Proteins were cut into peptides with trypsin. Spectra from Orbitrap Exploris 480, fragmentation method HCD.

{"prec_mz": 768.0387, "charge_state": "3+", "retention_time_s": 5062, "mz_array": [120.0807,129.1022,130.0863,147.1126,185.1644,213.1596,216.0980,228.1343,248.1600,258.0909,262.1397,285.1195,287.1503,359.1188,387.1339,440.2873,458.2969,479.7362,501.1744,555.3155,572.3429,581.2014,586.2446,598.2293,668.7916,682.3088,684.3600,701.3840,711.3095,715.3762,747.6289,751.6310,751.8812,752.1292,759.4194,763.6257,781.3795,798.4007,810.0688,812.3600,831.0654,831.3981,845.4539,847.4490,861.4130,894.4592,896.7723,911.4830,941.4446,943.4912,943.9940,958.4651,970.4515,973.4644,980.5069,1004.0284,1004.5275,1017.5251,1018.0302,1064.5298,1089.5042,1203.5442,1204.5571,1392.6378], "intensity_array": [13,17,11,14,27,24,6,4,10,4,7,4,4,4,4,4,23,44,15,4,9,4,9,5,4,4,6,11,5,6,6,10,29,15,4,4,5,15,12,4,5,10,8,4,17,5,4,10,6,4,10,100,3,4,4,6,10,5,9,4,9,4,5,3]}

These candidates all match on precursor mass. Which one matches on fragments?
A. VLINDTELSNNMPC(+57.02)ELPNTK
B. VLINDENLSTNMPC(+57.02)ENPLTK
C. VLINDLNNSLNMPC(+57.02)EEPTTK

Candidate B, VLINDENLSTNMPC(+57.02)ENPLTK. Matched b and y fragment ions: 12 for A, 16 for B and 5 for C.

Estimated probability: 0.99
Fragment assignments: y1 (147.1126); y2 (248.1600); y4 (458.2969); y5 (572.3429); y6 (701.3840); y7 (861.4130); y8 (958.4651); y8²⁺ (479.7362); y9 (1089.5042); y10 (1203.5442); b2 (213.1596); b4 (440.2873); b5 (555.3155); b6 (684.3600); b7 (798.4007); b8 (911.4830); y1-H2O (129.1022); y1-NH3 (130.0863); y8-NH3 (941.4446); b7-NH3 (781.3795); b8-NH3 (894.4592); b9-H2O (980.5069); a2 (185.1644); TN internal (216.0980); IN internal (228.1343); PC(+57.02) internal (258.0909); NDE internal (359.1188); PC(+57.02)E internal (387.1339); PC(+57.02)EN internal (501.1744); PC(+57.02)ENP internal (598.2293); PC(+57.02)ENPL internal (711.3095); y10 isotope (1204.5571)